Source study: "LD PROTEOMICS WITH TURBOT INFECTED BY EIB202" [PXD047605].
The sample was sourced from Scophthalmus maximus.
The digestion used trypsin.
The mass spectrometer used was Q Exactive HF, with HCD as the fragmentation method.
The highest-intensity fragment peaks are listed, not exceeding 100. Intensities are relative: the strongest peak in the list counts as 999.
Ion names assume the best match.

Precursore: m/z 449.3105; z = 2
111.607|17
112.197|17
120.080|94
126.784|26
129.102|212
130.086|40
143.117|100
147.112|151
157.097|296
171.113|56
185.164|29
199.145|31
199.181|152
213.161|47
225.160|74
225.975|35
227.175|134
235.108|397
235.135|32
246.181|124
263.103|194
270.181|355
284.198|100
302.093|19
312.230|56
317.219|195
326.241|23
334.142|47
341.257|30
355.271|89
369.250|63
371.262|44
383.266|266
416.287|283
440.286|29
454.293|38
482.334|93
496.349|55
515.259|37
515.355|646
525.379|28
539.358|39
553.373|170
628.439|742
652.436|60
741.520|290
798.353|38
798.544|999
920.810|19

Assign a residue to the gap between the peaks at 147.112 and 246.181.
The separation is 99.069, consistent with valine (V) at residue mass 99.068.

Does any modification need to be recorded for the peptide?
No reportable modification.

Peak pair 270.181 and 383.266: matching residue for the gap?
The interval measures 113.085 and matches leucine or isoleucine (L/I), residue mass 113.084.

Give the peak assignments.
a2 at 129.102 | y1-NH3 at 130.086 | int GL-CO at 143.117 | y1 at 147.112 | b2 at 157.097 | int GL at 171.113 | int LV-CO at 185.164 | int VV at 199.145 | int LL-CO at 199.181 | int LV at 213.161 | int LL at 227.175 | y2 at 246.181 | b3 at 270.181 | int GLL at 284.198 | int LVV at 312.230 | y3 at 317.219 | int LLV at 326.241 | a4 at 355.271 | int VVAV at 369.250 | y7^2 at 371.262 | b4 at 383.266 | y4 at 416.287 | b5 at 482.334 | y5 at 515.355 | y6 at 628.439 | b7 at 652.436 | y7 at 741.520 | y8 at 798.544

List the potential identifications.
VGLLVVAVK
Match confidence: almost certain

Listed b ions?
b2, b3, b4, b5 and b7.

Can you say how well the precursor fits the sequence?
Theoretical m/z 449.3102; mass error +0.6 ppm.